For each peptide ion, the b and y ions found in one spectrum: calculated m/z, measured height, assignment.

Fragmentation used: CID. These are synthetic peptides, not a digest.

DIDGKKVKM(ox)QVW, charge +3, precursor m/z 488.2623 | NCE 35
205.097 21 y1+
229.118 12 b2+
265.134 1 b5++
304.166 2 y2+
344.145 2 b3+
354.181 1 y5++
378.716 1 b7++
401.167 1 b4+
403.715 1 y6++
432.224 1 y3+
442.764 1 b8++
467.763 7 y7++
516.281 16 b9++
529.262 1 b5+
531.810 1 y8++
560.321 15 y9++
579.260 1 y4+
580.311 7 b10++
617.834 100 y10++
629.845 98 b11++
657.357 1 b6+
674.376 1 y11++
707.354 2 y5+
756.425 1 b7+
806.423 1 y6+
884.520 1 b8+
934.518 1 y7+
1031.555 1 b9+
1159.614 1 b10+

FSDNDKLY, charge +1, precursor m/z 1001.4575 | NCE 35
295.165 1 y2+
350.135 1 b3+
423.260 4 y3+
464.178 3 b4+
538.287 1 y4+
579.205 17 b5+
652.330 4 y5+
707.299 20 b6+
767.357 4 y6+
820.384 100 b7+
854.389 1 y7+

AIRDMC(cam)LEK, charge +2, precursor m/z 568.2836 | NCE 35
185.128 1 b2+
275.139 1 y4++
276.155 8 y2+
294.152 1 b5++
341.230 4 b3+
374.167 4 b6++
389.239 7 y3+
430.710 2 b7++
456.257 35 b4+
476.223 4 y7++
495.231 5 b8++
532.765 3 y8++
549.270 7 y4+
587.297 11 b5+
680.311 29 y5+
747.328 23 b6+
795.338 10 y6+
860.412 52 b7+
951.439 4 y7+
989.454 100 b8+

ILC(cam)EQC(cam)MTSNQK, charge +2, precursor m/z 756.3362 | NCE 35
227.175 2 b2+
275.171 2 y2+
387.206 8 b3+
389.214 9 y3+
476.246 21 y4+
498.716 2 y8++
516.249 5 b4+
563.237 1 y9++
577.294 24 y5+
643.252 100 y10++
644.307 13 b5+
699.794 17 y11++
708.334 14 y6+
804.338 6 b6+
868.365 32 y7+
935.378 11 b7+
996.424 24 y8+
1036.426 10 b8+
1123.458 4 b9+
1125.466 23 y9+
1237.501 3 b10+
1285.497 20 y10+
1365.560 5 b11+
1398.581 1 y11+

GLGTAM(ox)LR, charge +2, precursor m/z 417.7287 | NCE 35
171.113 24 b2+
175.119 5 y1+
228.134 4 b3+
253.641 1 y4++
288.203 6 y2+
304.165 1 y5++
329.182 17 b4+
332.676 25 y6++
389.218 5 y7++
400.219 11 b5+
435.238 12 y3+
506.276 31 y4+
547.254 4 b6+
607.323 10 y5+
660.339 4 b7+
664.345 100 y6+

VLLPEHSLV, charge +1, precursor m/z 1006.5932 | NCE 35
318.202 1 y3+
326.244 1 b3+
423.297 1 b4+
455.261 16 y4+
552.339 1 b5+
584.304 1 y5+
681.357 100 y6+
689.398 28 b6+
776.430 52 b7+
794.441 31 y7+
889.514 63 b8+
907.525 4 y8+